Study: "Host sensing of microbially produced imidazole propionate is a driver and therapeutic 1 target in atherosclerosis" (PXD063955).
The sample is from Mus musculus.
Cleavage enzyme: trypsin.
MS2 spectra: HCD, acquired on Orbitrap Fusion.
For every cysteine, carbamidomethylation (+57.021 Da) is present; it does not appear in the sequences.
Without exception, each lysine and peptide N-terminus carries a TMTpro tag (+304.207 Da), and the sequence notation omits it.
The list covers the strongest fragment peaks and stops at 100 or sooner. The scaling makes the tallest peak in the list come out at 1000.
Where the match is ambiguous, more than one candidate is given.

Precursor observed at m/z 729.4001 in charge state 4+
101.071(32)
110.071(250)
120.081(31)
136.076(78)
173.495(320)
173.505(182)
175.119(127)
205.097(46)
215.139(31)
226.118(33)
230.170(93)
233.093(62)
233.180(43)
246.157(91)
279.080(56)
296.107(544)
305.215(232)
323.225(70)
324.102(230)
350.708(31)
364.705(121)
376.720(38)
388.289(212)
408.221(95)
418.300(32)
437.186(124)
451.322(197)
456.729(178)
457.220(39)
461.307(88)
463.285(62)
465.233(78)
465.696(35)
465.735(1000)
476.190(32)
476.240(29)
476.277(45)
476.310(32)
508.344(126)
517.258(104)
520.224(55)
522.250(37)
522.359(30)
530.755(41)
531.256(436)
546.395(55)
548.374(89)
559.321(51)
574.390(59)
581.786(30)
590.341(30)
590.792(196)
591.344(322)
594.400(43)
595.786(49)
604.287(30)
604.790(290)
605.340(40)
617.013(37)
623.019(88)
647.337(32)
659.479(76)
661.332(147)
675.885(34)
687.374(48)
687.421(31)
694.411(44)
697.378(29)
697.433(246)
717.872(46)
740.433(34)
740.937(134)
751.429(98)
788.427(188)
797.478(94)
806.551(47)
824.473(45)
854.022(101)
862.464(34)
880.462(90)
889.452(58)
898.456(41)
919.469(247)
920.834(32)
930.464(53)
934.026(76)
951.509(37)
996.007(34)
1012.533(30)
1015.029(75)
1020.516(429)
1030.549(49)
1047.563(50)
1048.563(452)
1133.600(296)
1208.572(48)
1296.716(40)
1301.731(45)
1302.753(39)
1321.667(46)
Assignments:
101.071  imm. Q
110.071  imm. H
120.081  imm. F
305.215  whole tag
364.705  b4 2+
408.221  b5 2+
451.322  y1
456.729  b6-H2O 2+
457.220  b6-NH3 2+
463.285  b2
465.735  b6 2+
508.344  y2
522.250  b7-H2O 2+
531.256  b7 2+
546.395  int(LK)
591.344  b3
595.786  b8-H2O 2+
604.790  b8 2+
623.019  b11 3+
659.479  int(LLK)
661.332  b9 2+
694.411  y4
717.872  b10 2+
740.937  y9 2+
751.429  y5
797.478  y10 2+
806.551  int(FLLK)
854.022  y11 2+
862.464  y6-H2O
930.464  b6
934.026  b11 2+
951.509  y7
1030.549  y8-H2O
1048.563  y8
1208.572  b8
1321.667  b9
Assignment: GTQHSDMFLLKPAEGGEGK
Reliability: very high
Molecular formula: C110[13C]21H211N27[15N]6O38S | Neutral mass: 2913.571 Da | Order taken from the database: G1-T2, A13-E14, G16-E17